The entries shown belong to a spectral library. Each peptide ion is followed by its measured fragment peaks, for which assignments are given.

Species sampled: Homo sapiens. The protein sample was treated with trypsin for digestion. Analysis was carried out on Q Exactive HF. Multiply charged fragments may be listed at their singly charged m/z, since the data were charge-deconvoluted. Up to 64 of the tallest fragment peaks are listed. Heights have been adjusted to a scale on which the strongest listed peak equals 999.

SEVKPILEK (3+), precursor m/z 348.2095
102.055, 48 = Imm-E
115.087, 10
120.066, 25
120.081, 63
126.055, 119
129.102, 999 = y1-H2O
130.086, 82 = y1-NH3
144.066, 32
147.113, 156 = y1
153.066, 10
154.050, 138
171.076, 120
172.060, 19
175.119, 18
183.113, 21
183.149, 117 = int PI-CO
189.087, 362 = a2
195.113, 11
199.071, 16 = b2-H2O
201.123, 32
211.144, 105 = int PI
214.703, 18
214.712, 22
214.719, 23
214.724, 13
215.139, 25 = int LE-CO
217.082, 165 = b2
227.175, 14 = int IL
228.170, 55 = int VK
240.134, 30
243.134, 25 = int LE
258.145, 92 = y2-H2O
261.176, 14
276.155, 92 = y2
279.207, 12
304.161, 17
313.697, 15
324.228, 55 = int PIL
339.203, 13
339.239, 11 = int KPI
353.218, 12
389.239, 204 = y3
410.313, 38
413.773, 13 = y7(2+)
425.276, 13
427.274, 11
453.270, 69 = int PILE
471.282, 22
502.323, 44 = y4
521.345, 15
541.299, 11 = b5
549.340, 27
581.366, 29 = y5-H2O
599.376, 637 = y5
654.384, 10 = b6
662.425, 21
710.445, 25 = y6-NH3
727.471, 94 = y6
937.572, 103 = y8-H2O
977.567, 18
Confidence: confident

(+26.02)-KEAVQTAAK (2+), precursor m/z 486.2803
110.071, 122
110.097, 61
112.087, 42
113.060, 42
128.082, 41
129.102, 506 = y1-H2O
130.086, 181 = y1-NH3
147.113, 364 = y1
155.118, 159 = b1
167.093, 48
175.119, 67
178.061, 67
195.088, 195
200.139, 46 = y2-H2O
205.956, 92
211.108, 74
214.727, 66
214.734, 291
218.150, 175 = y2
219.149, 39
255.145, 36
258.530, 33
274.990, 48
284.160, 28 = b2
289.186, 29 = y3
301.748, 28
308.809, 70
323.815, 32
324.671, 28
336.803, 50
360.190, 64
367.316, 30
368.703, 32 = b7-H2O(2+)
377.804, 70
378.436, 28
384.966, 30
390.234, 49 = y4
395.799, 105
413.810, 82
426.797, 34
436.216, 36
439.736, 30
440.721, 166
458.733, 51
464.758, 43
469.264, 32
500.260, 66
518.291, 31 = y5
565.298, 35 = b5-NH3
615.285, 42
617.360, 43 = y6
648.333, 65
665.362, 51 = b6-H2O
666.343, 47 = b6-NH3
683.310, 53
688.399, 225 = y7
726.425, 28
737.383, 44 = b7-NH3
754.408, 44 = b7
756.322, 71
778.382, 247
817.440, 136 = y8
954.524, 837
971.552, 999 = precursor
Confidence: fairly confident

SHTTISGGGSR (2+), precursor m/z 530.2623
110.072, 85 = Imm-H
152.082, 27
158.092, 11 = y1-NH3
166.061, 33
167.093, 49
175.119, 35 = y1
179.093, 28
180.077, 19
195.088, 52
197.103, 97 = a2
207.088, 46 = b2-H2O
208.072, 130
213.561, 10
213.567, 24
225.098, 999 = b2
239.114, 22 = int HT
264.109, 95
290.125, 16
301.752, 30
308.135, 47 = b3-H2O
326.146, 145 = b3
365.156, 18
376.193, 13 = y4
383.167, 10
391.172, 22
409.183, 65 = b4-H2O
416.188, 12 = y5-NH3
427.193, 26 = b4
433.215, 59 = y5
490.239, 12
499.245, 12
503.220, 15 = y6-NH3
503.249, 38
512.282, 11
520.247, 247 = y6
521.258, 322 = precursor-H2O(2+)
633.331, 154 = y7
690.353, 11
716.367, 23 = y8-H2O
734.379, 496 = y8
791.401, 43
799.406, 37
817.416, 216 = y9-H2O
835.426, 837 = y9
845.411, 13
936.465, 15
954.475, 129 = y10-H2O
972.485, 68 = y10
1006.468, 34
1023.496, 40
1059.517, 150 = precursor
Confidence: confident